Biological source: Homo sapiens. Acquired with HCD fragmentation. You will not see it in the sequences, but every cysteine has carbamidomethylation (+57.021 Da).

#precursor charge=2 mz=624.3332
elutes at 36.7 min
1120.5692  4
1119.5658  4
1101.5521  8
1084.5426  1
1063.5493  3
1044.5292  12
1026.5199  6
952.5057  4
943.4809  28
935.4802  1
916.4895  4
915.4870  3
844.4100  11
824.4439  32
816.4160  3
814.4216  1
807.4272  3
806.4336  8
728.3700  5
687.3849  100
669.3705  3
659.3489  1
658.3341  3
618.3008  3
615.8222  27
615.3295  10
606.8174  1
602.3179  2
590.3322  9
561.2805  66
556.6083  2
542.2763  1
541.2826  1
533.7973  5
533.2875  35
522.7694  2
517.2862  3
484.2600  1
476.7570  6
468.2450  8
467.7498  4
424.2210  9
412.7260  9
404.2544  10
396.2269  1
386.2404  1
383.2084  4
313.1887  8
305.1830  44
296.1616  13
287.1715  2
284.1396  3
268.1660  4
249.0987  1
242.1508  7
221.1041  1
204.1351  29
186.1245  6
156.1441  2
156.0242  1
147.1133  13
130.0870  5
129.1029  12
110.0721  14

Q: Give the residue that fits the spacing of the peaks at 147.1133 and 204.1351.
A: Taking the difference yields 57.0218, in agreement with glycine (G), residue mass 57.0215.

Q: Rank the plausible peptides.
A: (-17.03)-QALQHPWVTGK [99%]

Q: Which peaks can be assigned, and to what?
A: imm H (110.0721) | y(1)-H2O+ (129.1029) | y(1)-NH3+ (130.0870) | y(1)+ (147.1133) | y(2)-H2O+ (186.1245) | y(2)+ (204.1351) | LQ internal (242.1508) | a(3)+ (268.1660) | PW internal (284.1396) | y(3)-H2O+ (287.1715) | b(3)+ (296.1616) | y(3)+ (305.1830) | ALQ internal (313.1887) | PWV internal (383.2084) | y(4)-H2O+ (386.2404) | a(4)+ (396.2269) | y(4)+ (404.2544) | y(7)++ (412.7260) | b(4)+ (424.2210) | y(8)-H2O++ (467.7498) | y(8)-NH3++ (468.2450) | y(8)++ (476.7570) | PWVT internal (484.2600) | b(9)++ (522.7694) | a(5)+ (533.2875) | PWVTG internal (541.2826) | b(10)-H2O++ (542.2763) | b(5)+ (561.2805) | y(5)+ (590.3322) | p-H2O++ (615.3295) | p-NH3++ (615.8222) | b(6)+ (658.3341) | y(6)-H2O+ (669.3705) | y(6)+ (687.3849) | y(7)-H2O+ (806.4336) | a(7)+ (816.4160) | y(7)+ (824.4439) | b(7)+ (844.4100) | a(8)+ (915.4870) | a(8)+ M+1 (916.4895) | y(8)-NH3+ (935.4802) | b(8)+ (943.4809) | y(8)+ (952.5057) | b(9)-H2O+ (1026.5199) | b(9)+ (1044.5292) | b(10)+ (1101.5521)

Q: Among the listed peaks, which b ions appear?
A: b3, b4, b5, b6, b7, b8, b9 and b10.

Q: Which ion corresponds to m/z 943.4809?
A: m/z 943.4809 represents b(8)+, namely the first 8 residues (QALQHPWV), charge 1+.

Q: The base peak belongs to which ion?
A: Ion y(6)+ is the peak at m/z 687.3849: the last 6 residues (PWVTGK), charge 1+.

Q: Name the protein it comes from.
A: Calcium/calmodulin-dependent protein kinase type IV (CAMK4, Q16566), residues 293 to 303.